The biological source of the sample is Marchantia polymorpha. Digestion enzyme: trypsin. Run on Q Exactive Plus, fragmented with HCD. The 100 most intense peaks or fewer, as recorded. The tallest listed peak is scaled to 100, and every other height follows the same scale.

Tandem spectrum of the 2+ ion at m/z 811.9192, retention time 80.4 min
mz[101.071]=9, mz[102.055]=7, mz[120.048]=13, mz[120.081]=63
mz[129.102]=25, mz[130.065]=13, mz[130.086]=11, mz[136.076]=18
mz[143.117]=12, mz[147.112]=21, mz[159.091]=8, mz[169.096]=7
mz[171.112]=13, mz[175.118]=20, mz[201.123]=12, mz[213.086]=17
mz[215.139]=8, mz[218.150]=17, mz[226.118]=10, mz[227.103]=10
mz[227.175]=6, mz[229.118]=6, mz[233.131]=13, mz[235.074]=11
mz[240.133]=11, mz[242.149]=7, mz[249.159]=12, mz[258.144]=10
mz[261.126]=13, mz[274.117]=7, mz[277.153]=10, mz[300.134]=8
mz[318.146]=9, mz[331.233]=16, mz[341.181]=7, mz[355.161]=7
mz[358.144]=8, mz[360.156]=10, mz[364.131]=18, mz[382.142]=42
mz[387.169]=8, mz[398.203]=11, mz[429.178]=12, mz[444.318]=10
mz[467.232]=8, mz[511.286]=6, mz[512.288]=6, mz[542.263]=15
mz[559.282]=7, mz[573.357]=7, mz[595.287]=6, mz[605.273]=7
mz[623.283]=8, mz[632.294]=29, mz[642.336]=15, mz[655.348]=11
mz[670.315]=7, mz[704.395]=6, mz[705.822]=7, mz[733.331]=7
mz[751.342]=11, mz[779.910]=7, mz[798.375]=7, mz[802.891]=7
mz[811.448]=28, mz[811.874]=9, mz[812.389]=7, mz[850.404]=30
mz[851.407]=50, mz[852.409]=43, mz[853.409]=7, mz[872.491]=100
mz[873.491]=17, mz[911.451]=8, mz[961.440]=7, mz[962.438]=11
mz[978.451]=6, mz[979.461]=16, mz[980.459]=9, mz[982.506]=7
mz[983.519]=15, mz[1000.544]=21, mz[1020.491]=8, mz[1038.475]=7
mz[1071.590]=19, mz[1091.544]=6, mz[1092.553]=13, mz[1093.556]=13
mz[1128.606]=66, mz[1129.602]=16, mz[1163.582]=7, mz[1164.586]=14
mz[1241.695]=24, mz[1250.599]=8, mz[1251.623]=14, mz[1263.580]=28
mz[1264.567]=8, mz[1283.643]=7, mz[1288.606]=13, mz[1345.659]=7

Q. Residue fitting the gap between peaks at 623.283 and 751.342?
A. Observed 128.059, residue mass 128.059, matched to glutamine (Q).

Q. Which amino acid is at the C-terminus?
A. K, lysine.

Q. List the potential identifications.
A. FSM[Oxidation]LGAQPAMEIIAK
ID confidence: 99%

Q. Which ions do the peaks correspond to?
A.
ion	m/z
Imm-Q	101.07
Imm-E	102.06
Imm-F	120.08
y(1)-H2O	129.10
y(1)-NH3	130.09
y(1)	147.11
y(2)-NH3	201.12
y(2)	218.15
int. LGA	242.15
b(3)-CH4SO	318.15
y(3)	331.23
b(3)-H2O	364.13
b(3)	382.14
int. PAME	429.18
y(4)	444.32
int. PAMEI	542.26
b(6)-CH4SO	559.28
y(5)	573.36
a(6)	595.29
b(6)-H2O	605.27
b(6)	623.28
int. PAMEII	655.35
y(6)	704.40
b(7)-H2O	733.33
b(7)	751.34
y(8)	872.49
y(8) isotope	873.49
y(9)-NH3	983.52
y(9)	1000.54
y(10)	1071.59
y(11)	1128.61
y(11) isotope	1129.60
y(12)	1241.70

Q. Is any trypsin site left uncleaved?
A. There are none.

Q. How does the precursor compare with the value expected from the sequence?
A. The m/z should be 811.9177 in theory, so the error is +1.9 ppm.

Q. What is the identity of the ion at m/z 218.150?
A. Peak m/z 218.150 -> y(2): the last 2 residues (AK), charge 1+.

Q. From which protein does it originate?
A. anthranilate synthase (AXG93_3337s1100, A0A176W3N5), residues 190 to 204.